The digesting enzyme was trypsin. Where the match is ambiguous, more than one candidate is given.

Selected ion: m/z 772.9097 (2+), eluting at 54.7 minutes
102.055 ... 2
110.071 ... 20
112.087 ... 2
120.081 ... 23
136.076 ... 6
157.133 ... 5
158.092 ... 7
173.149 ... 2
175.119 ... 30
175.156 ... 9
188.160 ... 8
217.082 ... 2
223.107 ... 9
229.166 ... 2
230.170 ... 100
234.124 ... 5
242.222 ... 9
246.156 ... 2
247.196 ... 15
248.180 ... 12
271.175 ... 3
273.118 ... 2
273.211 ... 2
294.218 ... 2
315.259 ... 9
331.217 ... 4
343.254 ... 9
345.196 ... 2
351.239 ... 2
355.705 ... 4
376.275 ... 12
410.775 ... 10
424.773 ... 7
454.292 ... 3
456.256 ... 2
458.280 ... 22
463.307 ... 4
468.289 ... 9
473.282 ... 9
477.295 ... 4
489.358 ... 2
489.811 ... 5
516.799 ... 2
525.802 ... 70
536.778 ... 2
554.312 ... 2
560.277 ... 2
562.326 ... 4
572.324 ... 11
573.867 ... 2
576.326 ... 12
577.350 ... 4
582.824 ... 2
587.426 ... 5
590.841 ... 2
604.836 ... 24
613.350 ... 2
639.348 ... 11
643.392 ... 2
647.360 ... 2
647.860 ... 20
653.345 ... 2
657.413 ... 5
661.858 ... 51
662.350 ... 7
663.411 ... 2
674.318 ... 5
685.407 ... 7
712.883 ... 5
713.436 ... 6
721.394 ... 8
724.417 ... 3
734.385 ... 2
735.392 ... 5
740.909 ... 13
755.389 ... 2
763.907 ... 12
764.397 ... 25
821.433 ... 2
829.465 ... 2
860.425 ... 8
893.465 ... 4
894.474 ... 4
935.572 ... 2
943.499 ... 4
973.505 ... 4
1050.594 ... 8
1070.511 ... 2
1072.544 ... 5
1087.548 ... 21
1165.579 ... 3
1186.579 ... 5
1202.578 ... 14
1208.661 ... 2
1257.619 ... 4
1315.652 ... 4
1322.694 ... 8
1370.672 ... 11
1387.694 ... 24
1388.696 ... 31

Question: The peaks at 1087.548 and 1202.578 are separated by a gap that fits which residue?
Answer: The separation is 115.030, consistent with asparagine (N) with deamidation at residue mass 115.027.

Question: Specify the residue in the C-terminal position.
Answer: R = arginine.

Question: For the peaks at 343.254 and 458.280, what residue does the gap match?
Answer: The observed gap, 115.026, agrees with the residue mass of asparagine (N) with deamidation, 115.027.

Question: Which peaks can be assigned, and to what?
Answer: 175.119 (y1+ +R), 473.282 (y4+ +NAL), 860.425 (y8+), 973.505 (y9+ +I), 1087.548 (y10+ +N), 1202.578 (y11+ +N(+0.98)), 343.254 (b1+ +(+229.16)-I), 458.280 (b2+ +N(+0.98)), 572.324 (b3+ +N), 685.407 (b4+ +I), 829.465 (b6+ +SG), 943.499 (b7+ +N), 1072.544 (b8+ +E), 1186.579 (b9+ +N), 1257.619 (b10+ +A), 158.092 (y1-NH3+), 271.175 (y2-NH3+), 456.256 (y4-NH3+), 1070.511 (y10-NH3+), 554.312 (b3-H2O+), 315.259 (a1+), 657.413 (a4+), 763.907 (prec-H2O++), 764.397 (prec-NH3++), 102.055 (Imm-E), 112.087 (Imm-R-NH3), 230.170 (tag ion)

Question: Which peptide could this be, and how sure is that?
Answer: (+229.16)-IN(+0.98)NISGNENALR (0.90)

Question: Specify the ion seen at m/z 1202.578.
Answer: m/z 1202.578 is labelled y11+, which refers to the last 11 residues (NNISGNENALR), charge 1+.

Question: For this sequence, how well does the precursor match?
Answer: The calculated m/z is 772.9151, so the error is -7.0 ppm.